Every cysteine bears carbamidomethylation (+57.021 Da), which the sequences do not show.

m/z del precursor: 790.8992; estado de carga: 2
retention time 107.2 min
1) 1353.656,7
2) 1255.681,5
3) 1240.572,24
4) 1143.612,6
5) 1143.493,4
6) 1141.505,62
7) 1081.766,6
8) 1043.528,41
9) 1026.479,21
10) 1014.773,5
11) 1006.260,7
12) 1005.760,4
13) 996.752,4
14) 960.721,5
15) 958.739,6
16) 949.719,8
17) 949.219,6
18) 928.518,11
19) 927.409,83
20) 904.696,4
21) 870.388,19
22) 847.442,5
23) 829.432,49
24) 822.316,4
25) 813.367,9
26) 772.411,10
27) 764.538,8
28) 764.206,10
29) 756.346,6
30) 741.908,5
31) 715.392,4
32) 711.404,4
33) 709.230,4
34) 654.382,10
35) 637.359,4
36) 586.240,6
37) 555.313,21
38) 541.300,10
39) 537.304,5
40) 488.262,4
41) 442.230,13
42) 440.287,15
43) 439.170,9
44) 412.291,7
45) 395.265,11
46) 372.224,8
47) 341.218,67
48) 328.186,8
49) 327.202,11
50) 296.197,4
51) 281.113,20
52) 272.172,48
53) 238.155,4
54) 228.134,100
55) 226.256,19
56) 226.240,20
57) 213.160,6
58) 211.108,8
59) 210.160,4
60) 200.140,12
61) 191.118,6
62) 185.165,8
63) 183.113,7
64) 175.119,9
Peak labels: y1 +R 175.119 | y2 +P 272.172 | y3 +S(ph) 439.170 | y4 +F 586.240 | y6 +GL 756.346 | y7 +G 813.367 | y8 +G 870.388 | y9 +G 927.409 | y10 +V 1026.479 | y11 +D 1141.505 | y12 +V 1240.572 | y13 +L 1353.656 | b2 +IN 228.134 | b3 +L 341.218 | b4 +V 440.287 | b5 +D 555.313 | b6 +V 654.382 | b7 +G 711.404 | y4-H3PO4 488.262 | y7-H3PO4 715.392 | y8-H3PO4 772.411 | y9-H3PO4 829.432 | y11-H3PO4 1043.528 | y13-H3PO4 1255.681 | b2-NH3 211.108 | b5-H2O 537.304 | b6-NH3 637.359 | a2 200.140 | a4 412.291 | precursor-H3PO4++ 741.908 | int(LV-CO) 185.165 | int(LV) 213.160 | int(NLV) 327.202 | int(LVD) 328.186 | int(NLVD) 442.230
Peptide matches:
1. INLVDVGGGGLFS(ph)PR (secure, 99%)
Mods: phosphorylation on S13; Precursor mass error: +5.0 ppm; Bonds covered: 12 of 14; Neutral mass: 1579.784 Da; Order taken from the database: I1-N2, G10-L11

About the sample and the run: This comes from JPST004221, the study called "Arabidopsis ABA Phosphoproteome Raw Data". The sample material stems from Arabidopsis thaliana. Experimental condition: strain: Col-0; genotype: wild type; material: shoot; treatment: abscisic acid (ABA); dose: 50 µM; time: 90 min; extract: phosphopeptide enrichment (HAMMOC). The digesting enzyme was trypsin. These are HCD spectra acquired on Q Exactive.